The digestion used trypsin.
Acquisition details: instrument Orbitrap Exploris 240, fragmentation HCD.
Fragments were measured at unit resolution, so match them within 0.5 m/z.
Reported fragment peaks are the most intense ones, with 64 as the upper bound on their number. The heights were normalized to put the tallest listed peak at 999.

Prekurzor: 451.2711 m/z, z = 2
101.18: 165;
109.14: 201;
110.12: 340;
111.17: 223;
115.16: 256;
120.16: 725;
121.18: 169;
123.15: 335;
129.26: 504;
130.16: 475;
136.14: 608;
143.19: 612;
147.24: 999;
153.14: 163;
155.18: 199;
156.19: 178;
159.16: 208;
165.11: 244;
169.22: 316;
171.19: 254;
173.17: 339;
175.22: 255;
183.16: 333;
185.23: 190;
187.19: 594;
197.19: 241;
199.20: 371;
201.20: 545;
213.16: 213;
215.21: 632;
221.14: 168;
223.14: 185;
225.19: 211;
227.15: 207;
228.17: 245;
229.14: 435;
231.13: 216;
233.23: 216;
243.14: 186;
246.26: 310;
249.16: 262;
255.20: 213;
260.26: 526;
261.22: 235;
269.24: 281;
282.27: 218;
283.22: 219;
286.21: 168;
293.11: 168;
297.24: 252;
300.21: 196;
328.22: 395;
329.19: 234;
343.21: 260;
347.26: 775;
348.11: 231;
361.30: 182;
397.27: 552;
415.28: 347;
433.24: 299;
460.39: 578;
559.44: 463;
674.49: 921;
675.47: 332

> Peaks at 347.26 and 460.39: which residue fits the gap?
Difference 113.13, in line with leucine or isoleucine (L/I) (residue mass 113.08).

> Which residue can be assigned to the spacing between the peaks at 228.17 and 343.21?
Gap 115.04: aspartate (D), residue mass 115.03.

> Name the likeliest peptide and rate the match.
  GGLDVLSLK	high, 99%

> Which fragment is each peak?
147.24: y1 | 674.49: y6 | 347.26: y3 | 460.39: y4 | 260.26: y2 | 559.44: y5 | 675.47: y6 isotope | 343.21: b4 | 115.16: b2 | 228.17: b3

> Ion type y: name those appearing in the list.
y1, y2, y3, y4, y5 and y6.

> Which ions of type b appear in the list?
b2, b3 and b4.

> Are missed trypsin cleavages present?
No missed sites.

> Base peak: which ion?
The peak at m/z 147.24 belongs to y1, i.e. the last residue (K), charge 1+.